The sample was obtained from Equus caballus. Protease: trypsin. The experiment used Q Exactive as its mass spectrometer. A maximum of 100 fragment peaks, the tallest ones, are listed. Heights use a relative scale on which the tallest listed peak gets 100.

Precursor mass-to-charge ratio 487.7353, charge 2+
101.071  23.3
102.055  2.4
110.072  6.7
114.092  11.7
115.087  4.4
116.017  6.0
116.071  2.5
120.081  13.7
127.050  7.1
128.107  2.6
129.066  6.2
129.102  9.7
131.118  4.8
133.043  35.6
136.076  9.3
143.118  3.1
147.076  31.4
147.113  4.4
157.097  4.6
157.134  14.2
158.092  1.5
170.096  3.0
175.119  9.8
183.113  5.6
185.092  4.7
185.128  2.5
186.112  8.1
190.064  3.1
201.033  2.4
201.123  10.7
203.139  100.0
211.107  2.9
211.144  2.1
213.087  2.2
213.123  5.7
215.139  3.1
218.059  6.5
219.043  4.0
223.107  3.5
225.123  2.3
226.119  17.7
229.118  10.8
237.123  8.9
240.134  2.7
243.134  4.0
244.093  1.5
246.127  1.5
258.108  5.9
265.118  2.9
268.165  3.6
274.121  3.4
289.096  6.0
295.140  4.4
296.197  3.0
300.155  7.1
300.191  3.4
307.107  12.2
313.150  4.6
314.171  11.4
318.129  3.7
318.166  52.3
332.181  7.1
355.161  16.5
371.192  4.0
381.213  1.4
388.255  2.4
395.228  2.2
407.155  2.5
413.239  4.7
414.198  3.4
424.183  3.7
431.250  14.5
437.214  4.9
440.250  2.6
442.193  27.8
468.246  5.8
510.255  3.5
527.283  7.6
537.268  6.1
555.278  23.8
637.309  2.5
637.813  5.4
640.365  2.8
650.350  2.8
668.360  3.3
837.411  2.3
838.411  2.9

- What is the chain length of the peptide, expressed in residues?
  Number of residues: 9.

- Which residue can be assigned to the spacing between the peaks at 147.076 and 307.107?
  A difference of 160.031 is observed; it matches cysteine (C) with carbamidomethylation, residue mass 160.031.

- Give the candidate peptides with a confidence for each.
  SPQELLC[Carbamidomethyl]GA
ID confidence: 99%

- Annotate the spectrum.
  133.04: imm(C(cam)), 147.08: y_2, 442.19: b_4, 555.28: b_5, 101.07: imm(Q), 307.11: y_3, 527.28: a_5, 129.07: y_2-H2O, 537.27: b_5-H2O, 289.10: y_3-H2O, 185.09: b_2, 157.10: a_2, 313.15: b_3, 295.14: b_3-H2O, 424.18: b_4-H2O, 414.20: a_4, 668.36: b_6, 640.37: a_6, 650.35: b_6-H2O, 102.06: imm(E)

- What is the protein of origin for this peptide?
  Prothrombin (F2, P00735, Bos taurus), residues 388 to 396 (shared; other genes: 1).

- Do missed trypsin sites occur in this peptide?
  No site was missed.

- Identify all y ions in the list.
  y2 and y3.

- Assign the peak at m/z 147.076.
  You are looking at y_2 at m/z 147.076, which corresponds to the last 2 residues (GA), charge 1+.